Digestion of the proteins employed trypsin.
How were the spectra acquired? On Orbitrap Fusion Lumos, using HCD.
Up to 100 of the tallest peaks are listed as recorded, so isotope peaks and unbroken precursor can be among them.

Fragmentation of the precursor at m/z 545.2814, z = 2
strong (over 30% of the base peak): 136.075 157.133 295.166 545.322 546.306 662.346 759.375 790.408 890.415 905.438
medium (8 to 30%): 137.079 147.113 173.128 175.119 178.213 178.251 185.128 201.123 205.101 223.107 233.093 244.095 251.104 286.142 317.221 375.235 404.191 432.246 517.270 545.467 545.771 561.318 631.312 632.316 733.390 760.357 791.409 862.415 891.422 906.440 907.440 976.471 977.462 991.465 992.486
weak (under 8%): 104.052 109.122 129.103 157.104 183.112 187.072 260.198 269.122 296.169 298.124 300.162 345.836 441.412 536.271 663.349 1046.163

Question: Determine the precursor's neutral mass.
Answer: 1088.548 Da. Working: subtract the proton mass 1.00728 from the m/z, then multiply by 2.

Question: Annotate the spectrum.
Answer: a2 = 157.133; y1 = 175.119; b2 = 185.128; ADG internal = 244.095; b3 = 300.162; y3 = 375.235; precursor-H2O 2+ = 536.271; y6 = 662.346; y6 isotope = 663.349; y7 = 733.390; y8 = 790.408; y8 isotope = 791.409; y9 = 905.438; y9 isotope = 906.440; y9 2nd isotope = 907.440; y10 = 976.471

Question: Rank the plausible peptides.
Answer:
* LADGATADSLR 0.99

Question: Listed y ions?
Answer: y1, y3, y6, y7, y8, y9 and y10.

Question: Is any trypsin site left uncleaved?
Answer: The peptide contains none.